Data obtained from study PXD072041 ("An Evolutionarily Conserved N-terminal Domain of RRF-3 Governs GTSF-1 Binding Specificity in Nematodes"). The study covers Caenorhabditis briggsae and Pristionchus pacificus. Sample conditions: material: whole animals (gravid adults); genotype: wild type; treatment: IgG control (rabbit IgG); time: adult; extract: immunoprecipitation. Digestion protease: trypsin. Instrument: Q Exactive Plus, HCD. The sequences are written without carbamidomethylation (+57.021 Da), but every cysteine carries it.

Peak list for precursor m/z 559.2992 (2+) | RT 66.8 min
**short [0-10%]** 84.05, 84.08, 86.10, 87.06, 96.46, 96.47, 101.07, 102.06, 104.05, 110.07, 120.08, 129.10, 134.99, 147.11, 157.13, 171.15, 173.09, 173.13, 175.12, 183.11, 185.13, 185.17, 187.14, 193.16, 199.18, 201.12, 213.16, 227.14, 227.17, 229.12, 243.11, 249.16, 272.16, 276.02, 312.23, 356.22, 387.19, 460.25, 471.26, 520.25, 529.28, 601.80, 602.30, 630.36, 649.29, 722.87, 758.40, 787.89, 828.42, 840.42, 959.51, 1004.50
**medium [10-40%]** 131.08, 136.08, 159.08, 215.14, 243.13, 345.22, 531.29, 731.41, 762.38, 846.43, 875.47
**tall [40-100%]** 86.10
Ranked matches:
#1 SALDTVADGIR	0.99
Modified residues: none
Chemical formula: C46H80N14O18
Bonds covered: 8 of 10
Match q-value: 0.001
Organism: Pristionchus pacificus
Ions assigned: 86.10 (imm L/I) | 131.08 (a2) | 157.13 (AL-CO internal) | 159.08 (b2) | 173.13 (TV-CO internal) | 175.12 (y1) | 183.11 (TV-H2O internal) | 185.13 (AL internal) | 201.12 (TV internal) | 229.12 (LD internal) | 272.16 (b3) | 345.22 (y3) | 387.19 (b4) | 460.25 (y4) | 471.26 (y9-H2O 2+) | 531.29 (y5) | 630.36 (y6) | 731.41 (y7) | 828.42 (y8-H2O) | 846.43 (y8) | 959.51 (y9)